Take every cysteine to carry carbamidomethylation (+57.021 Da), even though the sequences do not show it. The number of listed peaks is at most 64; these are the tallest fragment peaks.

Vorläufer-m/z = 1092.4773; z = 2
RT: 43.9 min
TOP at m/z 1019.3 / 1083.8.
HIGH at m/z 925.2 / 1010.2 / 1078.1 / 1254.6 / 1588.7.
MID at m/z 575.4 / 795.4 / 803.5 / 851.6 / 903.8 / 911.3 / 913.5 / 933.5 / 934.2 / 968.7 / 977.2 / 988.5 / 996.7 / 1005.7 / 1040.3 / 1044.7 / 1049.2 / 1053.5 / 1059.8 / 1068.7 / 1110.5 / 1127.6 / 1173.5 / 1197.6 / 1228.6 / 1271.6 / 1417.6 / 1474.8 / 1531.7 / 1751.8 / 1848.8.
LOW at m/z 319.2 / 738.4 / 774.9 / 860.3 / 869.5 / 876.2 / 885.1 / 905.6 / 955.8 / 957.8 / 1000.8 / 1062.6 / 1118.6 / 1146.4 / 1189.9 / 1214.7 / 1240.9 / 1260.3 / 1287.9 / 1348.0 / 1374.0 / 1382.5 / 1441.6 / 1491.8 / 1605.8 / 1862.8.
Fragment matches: y8 at 869.5 | y12 at 1127.6 | y13 +S at 1214.7 | y14 +G at 1271.6 | y16 +GY at 1491.8 | y17^2 +G at 774.9 | y18 +G at 1605.8 | y18^2 at 803.5 | y20^2 +PY at 933.5 | y21^2 +S at 977.2 | y22^2 +G at 1005.7 | y23^2 +S at 1049.2 | b4 at 319.2 | b10 at 913.5 | b15 at 1228.6 | b22 at 1862.8 | b23^2 +R at 1010.2 | y5-17 at 575.4 | y6-17 at 738.4 | y7-17 at 795.4 | y8-18 at 851.6 | y11-17 at 1053.5 | y12-17 at 1110.5 | y13-17 at 1197.6 | y14-17 at 1254.6 | y15-17 at 1417.6 | y16-17 at 1474.8 | y17-17 at 1531.7 | y18-17 at 1588.7 | y19-17 at 1751.8 | y20-17 at 1848.8 | y22-18^2 or y10-17 at 996.7 | p-18^2 at 1083.8
Peptide call: SSGSPYGGGYGSGGGSGGYGGRRF
Certainty: very high, 99%
Modified residues: none; Calculated monoisotopic mass: 2182.9417 Da; Share of listed intensity explained: 53%; Backbone bonds with an ion: 14 of 23; From protein: Heterogeneous nuclear ribonucleoprotein A3 isoform X1 (HNRNPA3, A0ABM5EU15); Precursor neutral mass: 2182.940 Da; Order taken from the database: P5-Y6, G9-Y10, G17-R22

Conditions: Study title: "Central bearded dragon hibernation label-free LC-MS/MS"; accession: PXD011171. Taxonomy: Pogona vitticeps. The proteins had been digested by trypsin. Instrument of acquisition: Orbitrap Fusion Lumos. Fragment masses are of low resolution, good to about 0.5 m/z.